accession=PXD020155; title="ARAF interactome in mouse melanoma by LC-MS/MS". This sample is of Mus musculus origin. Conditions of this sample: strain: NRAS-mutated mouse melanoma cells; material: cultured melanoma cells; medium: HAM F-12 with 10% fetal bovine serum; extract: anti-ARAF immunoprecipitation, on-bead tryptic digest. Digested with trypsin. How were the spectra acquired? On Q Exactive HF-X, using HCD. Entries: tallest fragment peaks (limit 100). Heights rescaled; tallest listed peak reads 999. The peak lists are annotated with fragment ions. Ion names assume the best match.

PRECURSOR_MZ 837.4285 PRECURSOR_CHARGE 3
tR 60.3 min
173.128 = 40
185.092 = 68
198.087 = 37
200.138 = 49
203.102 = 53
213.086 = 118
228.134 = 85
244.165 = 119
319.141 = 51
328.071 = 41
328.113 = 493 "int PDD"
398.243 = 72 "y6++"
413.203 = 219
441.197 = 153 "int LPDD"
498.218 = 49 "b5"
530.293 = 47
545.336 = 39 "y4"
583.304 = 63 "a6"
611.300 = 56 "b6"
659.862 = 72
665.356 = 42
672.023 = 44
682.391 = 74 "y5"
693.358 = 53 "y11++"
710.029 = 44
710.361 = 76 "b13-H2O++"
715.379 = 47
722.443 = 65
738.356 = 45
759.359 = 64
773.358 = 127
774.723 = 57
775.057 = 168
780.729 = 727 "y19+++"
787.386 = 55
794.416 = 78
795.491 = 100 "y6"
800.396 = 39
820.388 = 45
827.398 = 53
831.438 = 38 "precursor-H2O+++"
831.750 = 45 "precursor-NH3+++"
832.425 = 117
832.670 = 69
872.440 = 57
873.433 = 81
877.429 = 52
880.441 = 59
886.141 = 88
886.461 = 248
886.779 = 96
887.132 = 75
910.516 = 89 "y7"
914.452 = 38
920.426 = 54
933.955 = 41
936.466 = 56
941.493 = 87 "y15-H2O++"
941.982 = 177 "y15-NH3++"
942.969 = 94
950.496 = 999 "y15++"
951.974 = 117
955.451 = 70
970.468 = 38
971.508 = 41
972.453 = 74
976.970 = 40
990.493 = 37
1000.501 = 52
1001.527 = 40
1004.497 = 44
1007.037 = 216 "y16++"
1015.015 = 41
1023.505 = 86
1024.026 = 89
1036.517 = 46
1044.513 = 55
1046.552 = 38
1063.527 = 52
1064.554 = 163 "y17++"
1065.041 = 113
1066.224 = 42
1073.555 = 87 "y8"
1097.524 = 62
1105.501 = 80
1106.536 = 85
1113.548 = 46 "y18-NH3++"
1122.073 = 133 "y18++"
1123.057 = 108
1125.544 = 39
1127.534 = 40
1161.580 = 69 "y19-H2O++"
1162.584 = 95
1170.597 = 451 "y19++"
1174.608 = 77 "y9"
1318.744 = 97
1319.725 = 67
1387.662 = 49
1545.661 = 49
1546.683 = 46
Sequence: GLPDDIPFRNPNTYDIHRLEK
Match confidence: confident, 99%
Lower-ranked matches: none
Modified residues: none; Elemental formula: C112H172N32O34; Calculated mass: 2509.2714 Da; Error: -3.1 ppm; Bonds covered: 12 of 20; Protein match: General transcription factor II-I repeat domain-containing protein 1 (Gtf2ird1, Q9JI57); Precursor neutral mass: 2509.264 Da